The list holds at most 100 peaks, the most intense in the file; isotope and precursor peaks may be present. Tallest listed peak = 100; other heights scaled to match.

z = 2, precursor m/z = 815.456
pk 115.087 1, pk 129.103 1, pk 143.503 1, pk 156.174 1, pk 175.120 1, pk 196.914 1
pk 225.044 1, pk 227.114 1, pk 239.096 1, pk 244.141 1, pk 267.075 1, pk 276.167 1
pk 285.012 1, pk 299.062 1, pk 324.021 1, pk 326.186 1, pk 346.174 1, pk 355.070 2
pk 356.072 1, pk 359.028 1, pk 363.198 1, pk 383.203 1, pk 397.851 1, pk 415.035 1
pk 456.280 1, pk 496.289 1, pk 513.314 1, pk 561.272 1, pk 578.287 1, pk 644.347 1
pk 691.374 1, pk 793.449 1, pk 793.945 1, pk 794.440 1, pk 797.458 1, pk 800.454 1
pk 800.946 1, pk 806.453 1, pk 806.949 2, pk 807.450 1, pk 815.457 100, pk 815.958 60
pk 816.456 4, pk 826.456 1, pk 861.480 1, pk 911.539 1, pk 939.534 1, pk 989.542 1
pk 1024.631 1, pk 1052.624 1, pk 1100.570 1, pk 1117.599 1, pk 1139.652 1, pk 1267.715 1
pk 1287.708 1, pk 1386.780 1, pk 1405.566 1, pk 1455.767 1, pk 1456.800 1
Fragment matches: 175.12 y(1), 227.11 b(2)-NH3, 244.14 b(2), 276.17 y(2), 326.19 b(3)-NH3, 346.17 y(3)-NH3, 363.20 y(3), 383.20 b(4)-NH3, 496.29 b(5)-NH3, 513.31 b(5), 561.27 y(5)-NH3, 578.29 y(5), 644.35 y(12)^2+, 691.37 y(6), 806.45 precursor-H2O^2+, 806.95 precursor-NH3^2+, 807.45 precursor-NH3^2+ iso1, 815.46 precursor^2+, 815.96 precursor^2+ iso1, 816.46 precursor^2+ iso2, 826.46 b(8), 861.48 y(8), 911.54 a(9), 939.53 b(9), 989.54 y(9), 1024.63 a(10), 1052.62 b(10), 1100.57 y(10)-NH3, 1117.60 y(10), 1139.65 b(11), 1267.72 b(12), 1287.71 y(12), 1386.78 y(13)
Candidate sequences:
1. SRVGIQQGLLSQSTR | high
Share of listed intensity explained: 95%
Bond coverage: 12 of 14
Species: Homo sapiens
Observed mass: 1628.897 Da

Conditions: The specimen is from Homo sapiens. Proteolysis: trypsin. Fragmentation was done with HCD.